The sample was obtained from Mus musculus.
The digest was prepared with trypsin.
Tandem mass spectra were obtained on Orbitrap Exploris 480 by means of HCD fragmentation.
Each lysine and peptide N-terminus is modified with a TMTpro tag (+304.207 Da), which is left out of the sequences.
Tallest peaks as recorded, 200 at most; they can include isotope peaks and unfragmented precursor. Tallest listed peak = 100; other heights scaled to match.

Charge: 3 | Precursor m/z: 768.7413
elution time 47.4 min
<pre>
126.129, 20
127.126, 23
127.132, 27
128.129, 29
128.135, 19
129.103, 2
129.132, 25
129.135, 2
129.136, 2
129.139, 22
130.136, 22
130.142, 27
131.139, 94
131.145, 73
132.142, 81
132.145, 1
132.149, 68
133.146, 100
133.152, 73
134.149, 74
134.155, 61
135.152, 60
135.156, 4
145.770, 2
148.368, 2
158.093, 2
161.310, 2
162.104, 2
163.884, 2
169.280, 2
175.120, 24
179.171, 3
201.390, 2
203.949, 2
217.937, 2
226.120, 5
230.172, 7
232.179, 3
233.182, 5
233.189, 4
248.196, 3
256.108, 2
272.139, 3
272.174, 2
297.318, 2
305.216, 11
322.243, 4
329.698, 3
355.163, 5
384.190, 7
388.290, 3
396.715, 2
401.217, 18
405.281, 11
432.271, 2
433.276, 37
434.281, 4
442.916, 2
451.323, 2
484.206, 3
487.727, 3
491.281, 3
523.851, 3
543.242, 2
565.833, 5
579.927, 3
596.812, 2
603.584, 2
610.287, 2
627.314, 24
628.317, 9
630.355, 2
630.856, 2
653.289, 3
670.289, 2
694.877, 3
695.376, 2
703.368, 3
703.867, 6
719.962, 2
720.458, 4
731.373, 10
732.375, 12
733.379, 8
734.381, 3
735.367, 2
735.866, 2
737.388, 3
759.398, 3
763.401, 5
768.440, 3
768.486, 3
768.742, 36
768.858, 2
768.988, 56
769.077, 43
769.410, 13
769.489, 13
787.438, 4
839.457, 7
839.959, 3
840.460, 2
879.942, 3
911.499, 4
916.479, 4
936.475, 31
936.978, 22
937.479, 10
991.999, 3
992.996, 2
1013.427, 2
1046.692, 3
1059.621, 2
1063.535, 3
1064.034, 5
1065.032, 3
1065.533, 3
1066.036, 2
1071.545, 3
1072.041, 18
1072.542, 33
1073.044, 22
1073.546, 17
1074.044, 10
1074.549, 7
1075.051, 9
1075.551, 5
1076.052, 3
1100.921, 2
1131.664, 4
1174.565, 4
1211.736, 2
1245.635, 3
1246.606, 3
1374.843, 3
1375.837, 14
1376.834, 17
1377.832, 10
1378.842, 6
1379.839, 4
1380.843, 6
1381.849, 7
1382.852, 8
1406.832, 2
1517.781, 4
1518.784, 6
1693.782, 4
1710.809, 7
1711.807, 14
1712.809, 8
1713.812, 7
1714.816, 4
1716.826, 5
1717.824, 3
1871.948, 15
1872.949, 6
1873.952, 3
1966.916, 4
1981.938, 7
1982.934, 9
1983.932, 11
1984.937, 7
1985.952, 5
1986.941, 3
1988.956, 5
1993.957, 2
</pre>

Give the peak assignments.
175.120: y1 +R; 401.217: y3 +PE; 627.314: y5 +PE; 1059.621: y6 +K; 565.833: y7++ +A; 630.355: y8++ +E; 694.877: y9++ +E; 1517.781: y10 +E; 759.398: y10++; 1871.948: y13 +PQE; 936.475: y13++; 433.276: b1 +Q; 787.438: b4 +PQE; 916.479: b5 +E; 1174.565: b7 +EE; 839.457: b9++ +AK; 158.093: y1-NH3; 384.190: y3-NH3; 610.287: y5-NH3; 405.281: a1; 768.742: precursor+++; 355.163: int. PQE; 484.206: int. PQEE; 305.216: cleaved tag; 126.129: reporter; 127.126: reporter; 127.132: reporter; 128.129: reporter; 128.135: reporter; 129.132: reporter; 129.135: reporter; 129.136: reporter; 129.139: reporter; 130.136: reporter; 130.142: reporter; 131.139: reporter; 131.145: reporter; 132.142: reporter; 132.145: reporter; 132.149: reporter; 133.146: reporter; 133.152: reporter; 134.149: reporter; 134.155: reporter; 135.152: reporter; 135.156: reporter; 434.281: b1 isotope; 628.317: y5 isotope; 630.856: y8++ isotope; 695.376: y9++ isotope; 769.077: precursor+++ isotope; 769.410: precursor+++ 2nd isotope; 839.959: b9++ isotope; 840.460: b9++ 2nd isotope; 936.978: y13++ isotope; 937.479: y13++ 2nd isotope; 1518.784: y10 isotope; 1872.949: y13 isotope; 1873.952: y13 2nd isotope

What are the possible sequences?
QPQEEEEAKPEPER
Confidence: 0.99

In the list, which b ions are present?
b1, b4, b5, b7 and b9.

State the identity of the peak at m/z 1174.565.
The ion b7 gives the peak at m/z 1174.565; it corresponds to the first 7 residues (QPQEEEE), charge 1+.